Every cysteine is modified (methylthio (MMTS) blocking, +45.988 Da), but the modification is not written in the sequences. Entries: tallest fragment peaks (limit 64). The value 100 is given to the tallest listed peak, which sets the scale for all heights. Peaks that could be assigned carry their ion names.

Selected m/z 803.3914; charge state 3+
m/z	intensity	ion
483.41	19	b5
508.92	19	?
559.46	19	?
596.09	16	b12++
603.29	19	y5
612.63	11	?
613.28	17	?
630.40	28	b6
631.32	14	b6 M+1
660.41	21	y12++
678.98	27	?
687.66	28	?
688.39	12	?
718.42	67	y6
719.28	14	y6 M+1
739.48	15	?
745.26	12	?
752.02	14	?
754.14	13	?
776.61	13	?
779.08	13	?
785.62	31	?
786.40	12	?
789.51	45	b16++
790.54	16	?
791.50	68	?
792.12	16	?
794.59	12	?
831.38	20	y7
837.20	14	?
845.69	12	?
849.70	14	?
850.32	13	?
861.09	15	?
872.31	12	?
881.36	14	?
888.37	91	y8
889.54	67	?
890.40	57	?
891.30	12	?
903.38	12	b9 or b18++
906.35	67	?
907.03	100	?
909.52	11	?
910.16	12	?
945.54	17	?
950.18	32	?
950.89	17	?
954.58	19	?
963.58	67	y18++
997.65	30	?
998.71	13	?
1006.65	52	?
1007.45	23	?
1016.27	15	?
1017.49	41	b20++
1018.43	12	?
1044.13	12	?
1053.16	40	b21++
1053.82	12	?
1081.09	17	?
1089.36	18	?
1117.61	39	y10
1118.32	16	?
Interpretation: GVVNLFGSEGETTTQGLDDLAER [99%]
Chemical formula: C101H162N28O40
Calculated monoisotopic mass: 2407.1503 Da
Mass error: +0.9 ppm
Explained intensity: 33%
Backbone bonds with an ion: 11 of 22
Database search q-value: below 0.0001
Order not shown by the fragments: G1-L5, G7-E11, T14-Q15, D19-L20, E22-R23

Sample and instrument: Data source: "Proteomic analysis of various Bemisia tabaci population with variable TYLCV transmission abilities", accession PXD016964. Sample species: Bemisia tabaci. The sample: material: whole adult insects; medium: cotton seedlings. Protease for the digest: trypsin. Source instrument: LTQ Orbitrap Velos. Fragment masses are of low resolution, good to about 0.5 m/z.